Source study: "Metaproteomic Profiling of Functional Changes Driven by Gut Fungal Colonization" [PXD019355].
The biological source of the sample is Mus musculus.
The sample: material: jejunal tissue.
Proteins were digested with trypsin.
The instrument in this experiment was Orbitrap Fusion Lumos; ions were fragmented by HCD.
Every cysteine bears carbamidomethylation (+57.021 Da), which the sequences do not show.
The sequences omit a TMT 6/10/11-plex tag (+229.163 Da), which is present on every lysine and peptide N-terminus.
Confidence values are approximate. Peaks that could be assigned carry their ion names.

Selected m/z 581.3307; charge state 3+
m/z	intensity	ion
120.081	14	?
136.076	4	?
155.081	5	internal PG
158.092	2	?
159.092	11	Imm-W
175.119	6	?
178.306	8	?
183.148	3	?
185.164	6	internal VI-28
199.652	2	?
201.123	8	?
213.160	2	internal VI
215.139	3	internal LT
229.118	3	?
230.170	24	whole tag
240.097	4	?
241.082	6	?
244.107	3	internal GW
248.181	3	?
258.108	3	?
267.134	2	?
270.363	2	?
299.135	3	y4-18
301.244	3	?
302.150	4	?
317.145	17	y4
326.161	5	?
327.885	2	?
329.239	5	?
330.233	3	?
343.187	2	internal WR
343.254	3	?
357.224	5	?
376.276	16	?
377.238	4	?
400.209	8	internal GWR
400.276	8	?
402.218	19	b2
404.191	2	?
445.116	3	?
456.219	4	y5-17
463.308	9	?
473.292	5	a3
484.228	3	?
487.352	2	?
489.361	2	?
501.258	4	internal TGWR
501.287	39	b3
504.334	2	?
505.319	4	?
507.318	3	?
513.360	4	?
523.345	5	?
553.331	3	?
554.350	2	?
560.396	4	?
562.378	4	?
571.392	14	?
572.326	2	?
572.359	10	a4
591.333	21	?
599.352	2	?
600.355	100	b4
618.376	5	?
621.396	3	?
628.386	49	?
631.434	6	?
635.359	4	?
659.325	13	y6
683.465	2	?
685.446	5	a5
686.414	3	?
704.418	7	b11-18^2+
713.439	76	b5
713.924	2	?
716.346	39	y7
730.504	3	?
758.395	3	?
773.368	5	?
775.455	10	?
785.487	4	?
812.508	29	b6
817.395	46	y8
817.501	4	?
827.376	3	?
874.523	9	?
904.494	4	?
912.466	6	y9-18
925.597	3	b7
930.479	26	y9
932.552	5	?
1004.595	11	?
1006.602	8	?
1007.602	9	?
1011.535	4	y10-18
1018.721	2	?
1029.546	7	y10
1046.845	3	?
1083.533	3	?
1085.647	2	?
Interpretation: GDVVIVLTGWRPGSG
Confidence: 0.99
Explained intensity: 58%; Protein: Pyruvate kinase PKM (Pkm, P52480); Position in protein: 506-520; Neutral mass: 1740.970 Da; Termini: one end was not made by the enzyme; Residues the ladder does not order: G1-D2, W10-R11, P12-G15